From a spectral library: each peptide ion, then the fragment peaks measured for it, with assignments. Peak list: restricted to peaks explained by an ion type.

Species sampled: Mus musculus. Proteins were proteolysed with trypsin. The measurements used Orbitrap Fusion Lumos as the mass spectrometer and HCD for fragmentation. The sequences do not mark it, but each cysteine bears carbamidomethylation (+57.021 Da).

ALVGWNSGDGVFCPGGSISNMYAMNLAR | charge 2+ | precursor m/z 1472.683
159.092 [6] [imm(W)]
175.119 [10] [y1]
185.129 [8] [b2]
246.154 [4] [y2]
341.227 [5] [y3-H2O]
359.242 [4] [y3]
473.289 [8] [y4]
604.324 [10] [y5]
675.353 [12] [y6]
969.463 [10] [y8]
1083.501 [6] [y9]
1084.511 [8] [y9 13C]
1427.675 [7] [y13]
1428.654 [6] [y27-NH3++]
1484.723 [7] [y14]
1564.714 [8] [y15-NH3]
1581.741 [88] [y15]
1582.746 [100] [y15 13C]
1741.757 [31] [y16]
1888.822 [28] [y17]
1987.906 [6] [y18]
Chance of being right: 0.99

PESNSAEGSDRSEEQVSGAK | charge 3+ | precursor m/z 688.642
129.102 [25] [y1-H2O]
130.086 [19] [y1-NH3]
147.113 [30] [y1]
199.108 [87] [a2]
218.150 [19] [y2]
227.103 [53] [b2]
275.172 [29] [y3]
362.205 [52] [y4]
675.319 [25] [y13++]
775.356 [25] [y15++]
818.873 [32] [y16++]
875.897 [24] [y17++]
919.412 [100] [y18++]
974.929 [20] [y19-H2O++]
983.931 [60] [y19++]
Chance of being right: 0.99